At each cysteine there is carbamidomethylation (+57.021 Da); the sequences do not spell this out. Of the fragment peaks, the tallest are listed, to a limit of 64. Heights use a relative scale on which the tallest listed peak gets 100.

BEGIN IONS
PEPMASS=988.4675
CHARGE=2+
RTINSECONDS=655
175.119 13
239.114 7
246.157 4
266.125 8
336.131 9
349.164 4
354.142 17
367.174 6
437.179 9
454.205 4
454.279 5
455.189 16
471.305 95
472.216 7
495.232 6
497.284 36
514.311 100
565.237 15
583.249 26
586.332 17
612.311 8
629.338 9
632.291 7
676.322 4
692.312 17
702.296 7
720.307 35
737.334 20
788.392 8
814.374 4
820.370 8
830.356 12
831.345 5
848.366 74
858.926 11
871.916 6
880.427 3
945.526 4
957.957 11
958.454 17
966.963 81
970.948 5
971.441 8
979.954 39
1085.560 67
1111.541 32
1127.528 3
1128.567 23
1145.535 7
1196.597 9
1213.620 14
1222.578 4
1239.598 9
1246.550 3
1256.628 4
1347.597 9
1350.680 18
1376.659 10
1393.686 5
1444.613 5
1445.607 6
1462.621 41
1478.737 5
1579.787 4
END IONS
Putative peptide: SEHTQHQPTVSDDPK(carb)AR, 0.85
Elemental formula: C80H126N28O31 | Monoisotopic mass: 1974.9144 Da | Intensity explained: 60% | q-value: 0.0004 | Protein's organism: Candidatus Nitrospira | Precursor neutral mass: 1974.920 Da | Residues the ladder does not order: S1-E2, P8-V10, S11-D12, P14-K15
Peak identities: {"514.311": "y4", "848.366": "b7", "1462.621": "b13", "979.954": "precursor-NH3(2+)", "497.284": "y4-NH3", "720.307": "b6", "1111.541": "y10-NH3", "583.249": "b5", "1128.567": "y10", "354.142": "b3", "692.312": "a6", "455.189": "b4", "565.237": "b5-H2O", "175.119": "y1", "830.356": "b7-H2O", "1376.659": "y12-NH3", "1239.598": "y11-NH3", "629.338": "y5", "437.179": "b4-H2O", "1347.597": "b12", "336.131": "b3-H2O", "266.125": "QH internal", "820.370": "a7", "612.311": "y5-NH3", "1145.535": "b10", "702.296": "b6-H2O", "239.114": "HT internal", "871.916": "y15-NH3(2+)", "495.232": "TQHQ internal", "1445.607": "b13-NH3", "367.174": "HTQ internal", "831.345": "b7-NH3", "1444.613": "b13-H2O", "1393.686": "y12", "814.374": "y7-NH3", "246.157": "y2", "1256.628": "y11", "349.164": "HTQ-H2O internal", "1127.528": "b10-H2O", "880.427": "y15(2+)"}

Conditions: Taxonomy: Candidatus Nitrospira inopinata. Enzymatic digestion was performed using trypsin. Fragmentation was carried out by HCD, with Q Exactive HF as the instrument.